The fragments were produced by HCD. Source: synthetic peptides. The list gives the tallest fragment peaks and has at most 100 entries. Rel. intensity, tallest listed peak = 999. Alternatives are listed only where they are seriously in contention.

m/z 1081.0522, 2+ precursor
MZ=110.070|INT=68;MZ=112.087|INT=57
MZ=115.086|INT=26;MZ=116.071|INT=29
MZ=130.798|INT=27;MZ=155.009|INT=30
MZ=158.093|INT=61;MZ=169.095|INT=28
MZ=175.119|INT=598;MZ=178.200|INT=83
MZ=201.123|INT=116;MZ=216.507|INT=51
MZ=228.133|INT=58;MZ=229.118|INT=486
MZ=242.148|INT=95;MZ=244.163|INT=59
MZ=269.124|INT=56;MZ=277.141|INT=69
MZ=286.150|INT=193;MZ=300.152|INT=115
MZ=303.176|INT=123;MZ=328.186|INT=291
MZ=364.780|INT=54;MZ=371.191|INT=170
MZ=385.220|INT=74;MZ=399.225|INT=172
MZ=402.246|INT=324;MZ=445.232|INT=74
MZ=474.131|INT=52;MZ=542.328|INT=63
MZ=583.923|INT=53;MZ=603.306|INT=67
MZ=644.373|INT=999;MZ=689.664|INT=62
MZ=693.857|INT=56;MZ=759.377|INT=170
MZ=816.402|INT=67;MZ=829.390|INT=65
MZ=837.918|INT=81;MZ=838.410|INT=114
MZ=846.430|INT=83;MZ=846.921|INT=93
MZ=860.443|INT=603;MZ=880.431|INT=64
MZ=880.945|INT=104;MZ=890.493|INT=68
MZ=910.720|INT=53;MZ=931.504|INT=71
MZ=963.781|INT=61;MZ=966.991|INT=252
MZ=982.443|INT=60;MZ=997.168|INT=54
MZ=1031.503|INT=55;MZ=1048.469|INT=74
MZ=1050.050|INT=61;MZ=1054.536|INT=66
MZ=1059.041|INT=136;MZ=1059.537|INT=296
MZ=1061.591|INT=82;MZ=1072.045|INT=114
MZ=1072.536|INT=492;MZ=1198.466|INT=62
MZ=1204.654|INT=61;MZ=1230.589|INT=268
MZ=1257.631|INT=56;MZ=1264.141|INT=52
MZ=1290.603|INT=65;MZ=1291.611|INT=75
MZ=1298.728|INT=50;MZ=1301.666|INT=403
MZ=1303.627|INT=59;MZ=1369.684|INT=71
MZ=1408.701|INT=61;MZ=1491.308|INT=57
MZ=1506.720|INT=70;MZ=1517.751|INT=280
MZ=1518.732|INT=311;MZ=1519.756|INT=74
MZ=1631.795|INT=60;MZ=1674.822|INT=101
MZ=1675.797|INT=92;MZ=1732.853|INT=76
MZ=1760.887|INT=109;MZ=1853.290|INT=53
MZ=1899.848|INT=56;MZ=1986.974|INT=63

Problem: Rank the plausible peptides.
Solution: VEVAAPAHRGTPDTDLEVQR
Match confidence: high
Runners-up: none found

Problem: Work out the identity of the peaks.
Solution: 175.119 -> y1 | 303.176 -> y2 | 402.246 -> y3 | 644.373 -> y5 | 860.443 -> y7 | 1072.536 -> y9 | 1230.589 -> y11 | 693.857 -> y12^2+ | 846.430 -> y15^2+ | 966.991 -> y18^2+ | 1031.503 -> y19^2+ | 229.118 -> b2 | 328.186 -> b3 | 399.225 -> b4 | 931.504 -> b9 | 1301.666 -> b13 | 1517.751 -> b15 | 759.377 -> b15^2+ | 880.431 -> b17^2+ | 1986.974 -> b19 | 158.093 -> y1-NH3 | 286.150 -> y2-NH3 | 385.220 -> y3-NH3 | 1054.536 -> y9-H2O | 1369.684 -> y12-NH3 | 1506.720 -> y13-NH3 | 1674.822 -> y15-NH3 | 837.918 -> y15-NH3^2+ | 201.123 -> a2 | 1072.045 -> parent-H2O^2+ | 169.095 -> int. AP | 228.133 -> int. VQ | 242.148 -> int. VAA | 300.152 -> int. EVA | 371.191 -> int. EVAA | 110.070 -> immonium H | 112.087 -> immonium R-NH3

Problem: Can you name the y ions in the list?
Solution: y1, y2, y3, y5, y7, y9, y11, y12, y15, y18 and y19.

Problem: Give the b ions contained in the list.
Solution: b2, b3, b4, b9, b13, b15, b17 and b19.